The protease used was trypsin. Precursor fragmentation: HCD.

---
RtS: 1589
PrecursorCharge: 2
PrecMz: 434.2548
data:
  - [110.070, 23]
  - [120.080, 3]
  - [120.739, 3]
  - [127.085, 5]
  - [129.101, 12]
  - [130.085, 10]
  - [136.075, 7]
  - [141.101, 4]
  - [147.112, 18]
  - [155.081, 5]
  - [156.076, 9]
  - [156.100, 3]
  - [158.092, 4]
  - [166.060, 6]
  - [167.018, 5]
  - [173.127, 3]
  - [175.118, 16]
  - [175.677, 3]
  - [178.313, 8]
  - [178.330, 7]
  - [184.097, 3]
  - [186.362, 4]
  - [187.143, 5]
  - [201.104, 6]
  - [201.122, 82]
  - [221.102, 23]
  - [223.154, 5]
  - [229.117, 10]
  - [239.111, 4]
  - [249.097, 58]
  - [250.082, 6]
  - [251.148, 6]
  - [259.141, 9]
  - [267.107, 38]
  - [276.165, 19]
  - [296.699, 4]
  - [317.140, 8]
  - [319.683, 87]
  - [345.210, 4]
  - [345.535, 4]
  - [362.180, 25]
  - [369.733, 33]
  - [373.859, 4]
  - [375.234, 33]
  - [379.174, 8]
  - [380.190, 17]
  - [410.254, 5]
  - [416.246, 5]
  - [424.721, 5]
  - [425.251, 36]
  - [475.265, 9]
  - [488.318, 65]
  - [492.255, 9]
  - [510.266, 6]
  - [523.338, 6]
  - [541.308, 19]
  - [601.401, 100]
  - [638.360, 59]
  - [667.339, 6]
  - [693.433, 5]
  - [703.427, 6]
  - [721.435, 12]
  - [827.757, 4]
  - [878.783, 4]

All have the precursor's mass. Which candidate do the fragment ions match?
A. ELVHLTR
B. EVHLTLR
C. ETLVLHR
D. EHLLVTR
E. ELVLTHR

Answer: D

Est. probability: 99%
Peak labels: 601.40 is y5, 201.12 is int VT, 488.32 is y4, 249.10 is b2-18, 267.11 is b2, 425.25 is precursor-18^2+, 375.23 is y3, 369.73 is y6^2+, 362.18 is b3-18, 110.07 is immonium H, 276.17 is y2, 380.19 is b3, 175.12 is y1, 721.44 is y6-17, 259.14 is y2-17, 475.27 is b4-18, 251.15 is int HL, 223.15 is int HL-28, 239.11 is a2, 158.09 is y1-17, 173.13 is int VT-28